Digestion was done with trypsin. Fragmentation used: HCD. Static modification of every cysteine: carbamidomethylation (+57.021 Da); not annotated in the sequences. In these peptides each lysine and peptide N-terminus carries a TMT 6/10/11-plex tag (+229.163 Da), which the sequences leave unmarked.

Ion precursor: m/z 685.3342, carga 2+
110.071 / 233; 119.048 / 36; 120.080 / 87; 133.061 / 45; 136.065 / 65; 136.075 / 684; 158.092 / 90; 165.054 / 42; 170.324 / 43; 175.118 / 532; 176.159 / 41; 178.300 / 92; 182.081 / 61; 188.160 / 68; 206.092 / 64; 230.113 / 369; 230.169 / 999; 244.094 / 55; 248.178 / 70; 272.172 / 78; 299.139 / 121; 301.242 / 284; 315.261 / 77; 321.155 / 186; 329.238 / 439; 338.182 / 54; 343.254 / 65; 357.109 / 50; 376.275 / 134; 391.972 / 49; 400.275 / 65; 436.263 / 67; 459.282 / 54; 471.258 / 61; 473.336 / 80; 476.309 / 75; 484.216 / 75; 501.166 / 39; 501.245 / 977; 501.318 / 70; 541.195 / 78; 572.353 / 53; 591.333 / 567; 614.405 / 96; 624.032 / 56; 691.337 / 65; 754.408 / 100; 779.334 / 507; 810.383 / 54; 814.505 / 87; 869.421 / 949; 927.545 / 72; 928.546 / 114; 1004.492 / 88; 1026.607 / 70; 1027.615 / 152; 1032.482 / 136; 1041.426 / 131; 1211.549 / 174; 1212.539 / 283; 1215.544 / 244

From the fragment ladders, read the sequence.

Precursor: m/z 685.3342; charge: 2+; neutral mass: 1368.654 Da.

y ions in order from the C-terminus, measured from water plus a proton (19.018):
y1 175.118: +156.100 = R
y2 338.182: +163.064 = Y
y3 501.245: +163.063 = Y
y5 779.334: +278.089 = possibly D + Y, or F + M, or M + M(+15.99)
y7 1041.426: +262.092 = possibly D + F, or M + M
The last y ion falls 328.24 short of MH+, which corresponds to V with the terminal +229.16

We read the b series from the N-terminus, starting from a proton (1.007):
b1 329.238: +328.231 = V with the terminal +229.16
b2 476.309: +147.071 = F
b3 591.333: +115.024 = D
b5 869.421: +278.088 = possibly D + Y, or M + M(+15.99)
b6 1032.482: +163.061 = Y
End of the b ladder to MH+ - H2O: 319.17 = possibly R + Y

Combined: VFD[gap 278.088]YYR. These steps give only the mass of each gap.

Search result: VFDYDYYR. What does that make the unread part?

YD weighs 278.090, for the gap of 278.088.
The whole peptide comes to 1368.655 Da, against 1368.654 measured.

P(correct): 99%
Ions assigned: 230.169 whole tag, 501.245 y3, 869.421 b5, 136.075 Y immonium, 591.333 b3, 175.118 y1, 779.334 y5, 329.238 b1, 301.242 a1, 321.155 y2-NH3, 1032.482 b6, 1041.426 y7, 158.092 y1-NH3, 1004.492 a6, 120.080 F immonium, 541.195 internal FDYD, 476.309 b2, 484.216 y3-NH3, 338.182 y2